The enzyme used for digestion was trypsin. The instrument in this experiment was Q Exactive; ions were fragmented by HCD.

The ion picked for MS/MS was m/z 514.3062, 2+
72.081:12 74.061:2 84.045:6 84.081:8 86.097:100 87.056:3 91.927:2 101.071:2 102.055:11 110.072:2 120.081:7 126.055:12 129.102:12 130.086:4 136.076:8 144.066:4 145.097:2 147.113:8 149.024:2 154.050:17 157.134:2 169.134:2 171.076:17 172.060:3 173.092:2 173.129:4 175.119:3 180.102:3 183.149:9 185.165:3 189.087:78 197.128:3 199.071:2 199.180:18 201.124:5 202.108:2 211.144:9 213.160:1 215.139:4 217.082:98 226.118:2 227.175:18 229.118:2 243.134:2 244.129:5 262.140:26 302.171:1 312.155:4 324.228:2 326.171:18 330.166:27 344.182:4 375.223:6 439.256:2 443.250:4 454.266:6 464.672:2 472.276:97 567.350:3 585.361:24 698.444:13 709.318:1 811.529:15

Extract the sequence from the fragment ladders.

Given a precursor m/z of 514.3062 and a charge of 2+, the neutral mass equals 1026.598 Da.

y-ion series, C-terminus onward, starting at 19.018 (water plus a proton):
y1 147.113: +128.095 = K
y2 262.140: +115.027 = D
y3 375.223: +113.083 = L/I
y4 472.276: +97.053 = P
y5 585.361: +113.085 = L/I
y6 698.444: +113.083 = L/I
y7 811.529: +113.085 = L/I
Between the last y ion and the whole peptide (MH+): 216.08 = maybe D + T, or E + S; order not shown

b-ion series, N-terminus onward, starting at 1.007 (a proton):
b2 217.082: +216.075 = maybe D + T, or E + S; order not shown
b3 330.166: +113.084 = L/I
b4 443.250: +113.084 = L/I

Combined: [gap 216.075]LLLPLDK. These steps give only the mass of each gap. L is written for L/I.

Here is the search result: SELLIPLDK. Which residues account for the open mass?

216.075 = SE (calculated 216.075)
Total: 1026.596 Da calculated, 1026.598 Da from the precursor.

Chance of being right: 99%
Peak annotations:
- 147.113: y1
- 262.140: y2
- 375.223: y3
- 472.276: y4
- 585.361: y5
- 698.444: y6
- 811.529: y7
- 217.082: b2
- 330.166: b3
- 443.250: b4
- 129.102: y1-18
- 130.086: y1-17
- 244.129: y2-18
- 454.266: y4-18
- 567.350: y5-18
- 199.071: b2-18
- 312.155: b3-18
- 189.087: a2
- 302.171: a3
- 183.149: int IP-28
- 199.180: int LL-28
- 201.124: int LD-28
- 211.144: int IP
- 215.139: int EL-28
- 227.175: int LL
- 229.118: int LD
- 243.134: int EL
- 324.228: int LIP
- 326.171: int PLD
- 439.256: int IPLD
- 84.045: immonium E-18
- 84.081: immonium K-17
- 86.097: immonium L/I
- 102.055: immonium E